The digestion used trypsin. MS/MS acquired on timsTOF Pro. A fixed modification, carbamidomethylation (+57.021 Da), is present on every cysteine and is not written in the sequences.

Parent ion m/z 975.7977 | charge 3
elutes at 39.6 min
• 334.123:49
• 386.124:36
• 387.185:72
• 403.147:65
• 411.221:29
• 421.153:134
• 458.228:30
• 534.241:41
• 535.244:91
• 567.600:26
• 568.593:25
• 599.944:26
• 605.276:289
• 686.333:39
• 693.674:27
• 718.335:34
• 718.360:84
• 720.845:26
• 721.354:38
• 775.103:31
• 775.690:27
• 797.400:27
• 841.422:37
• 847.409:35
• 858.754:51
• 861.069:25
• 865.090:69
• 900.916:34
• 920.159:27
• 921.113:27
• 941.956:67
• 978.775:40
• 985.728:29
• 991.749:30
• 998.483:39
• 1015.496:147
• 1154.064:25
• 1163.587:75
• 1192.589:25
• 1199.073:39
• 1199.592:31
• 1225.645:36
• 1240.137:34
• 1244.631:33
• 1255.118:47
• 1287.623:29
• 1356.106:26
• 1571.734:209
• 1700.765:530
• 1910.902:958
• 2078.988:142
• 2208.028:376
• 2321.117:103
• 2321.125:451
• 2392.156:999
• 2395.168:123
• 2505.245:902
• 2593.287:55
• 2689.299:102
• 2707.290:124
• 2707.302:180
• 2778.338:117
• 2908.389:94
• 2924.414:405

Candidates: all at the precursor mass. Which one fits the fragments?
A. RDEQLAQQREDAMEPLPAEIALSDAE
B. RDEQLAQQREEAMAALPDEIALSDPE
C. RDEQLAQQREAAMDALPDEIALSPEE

Option A: RDEQLAQQREDAMEPLPAEIALSDAE. Match counts for b and y ions: 21 for A, 4 for B and 3 for C.

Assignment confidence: high, 99%
Assigned peaks:
m/z 334.123: y3
m/z 387.185: int ALSD
m/z 403.147: y4-H2O
m/z 411.221: int LPAE
m/z 421.153: y4
m/z 534.241: y5
m/z 605.276: y6
m/z 718.360: y7
m/z 720.845: b12²⁺
m/z 841.422: b7
m/z 847.409: y8
m/z 1015.496: y10
m/z 1199.073: y22²⁺
m/z 1225.645: y12
m/z 1287.623: b23-H2O²⁺
m/z 1571.734: b13
m/z 1700.765: b14
m/z 1910.902: b16
m/z 2078.988: b18
m/z 2208.028: b19
m/z 2321.117: b20
m/z 2392.156: b21
m/z 2505.245: b22
m/z 2689.299: b24-H2O
m/z 2707.302: b24
m/z 2778.338: b25